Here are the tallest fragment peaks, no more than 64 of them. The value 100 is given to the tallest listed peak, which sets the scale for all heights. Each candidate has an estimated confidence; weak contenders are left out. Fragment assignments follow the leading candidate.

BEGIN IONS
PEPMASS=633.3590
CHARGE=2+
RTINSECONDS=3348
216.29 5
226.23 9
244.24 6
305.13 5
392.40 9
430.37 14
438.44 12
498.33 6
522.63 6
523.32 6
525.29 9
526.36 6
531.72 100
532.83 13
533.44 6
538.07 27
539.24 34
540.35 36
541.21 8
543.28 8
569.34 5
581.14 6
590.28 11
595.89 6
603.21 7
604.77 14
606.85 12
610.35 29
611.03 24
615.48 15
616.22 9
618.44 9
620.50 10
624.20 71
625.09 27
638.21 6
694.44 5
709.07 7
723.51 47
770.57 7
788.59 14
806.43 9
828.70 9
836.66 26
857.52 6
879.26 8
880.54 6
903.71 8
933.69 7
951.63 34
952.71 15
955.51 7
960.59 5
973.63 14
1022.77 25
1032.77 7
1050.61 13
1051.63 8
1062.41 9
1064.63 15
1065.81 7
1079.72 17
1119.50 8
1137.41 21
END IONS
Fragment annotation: 438.44 y3, 539.24 y4, 610.35 y5, 723.51 y6, 836.66 y7, 951.63 y8, 1079.72 y9, 540.35 y9^2, 590.28 y10^2, 430.37 b4, 543.28 b5, 828.70 b8, 1119.50 b10, 933.69 y8-H2O, 525.29 b5-H2O, 973.63 b9-H2O, 624.20 p-H2O^2, 952.71 y8 iso1
Best candidate: SVQDILATYKK (confidence 99%)
PTMs: none
Elemental formula: C57H96N14O18
Calculated monoisotopic mass: 1264.7027 Da
Precursor mass error: +0.6 ppm
Matched intensity: 42%
Bonds covered: 9 of 10
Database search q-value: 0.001
Source protein: Protein transport protein SEC24 (SEC24, P40482)
Protein positions: 678-688
Organism: Saccharomyces cerevisiae
Neutral mass: 1264.703 Da

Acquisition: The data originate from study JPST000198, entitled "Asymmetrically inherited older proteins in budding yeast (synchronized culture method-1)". The sample derives from Saccharomyces cerevisiae. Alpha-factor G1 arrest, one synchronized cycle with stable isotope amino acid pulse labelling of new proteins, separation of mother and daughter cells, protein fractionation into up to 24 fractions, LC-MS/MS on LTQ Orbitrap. The sample: material: daughter cells; treatment: alpha-factor synchronization; time: one cell cycle after G1 release; fraction: fraction 21. enzyme=trypsin. Tandem mass spectra were obtained on LTQ Orbitrap. Low-resolution MS/MS; allow 0.5 m/z on fragment masses.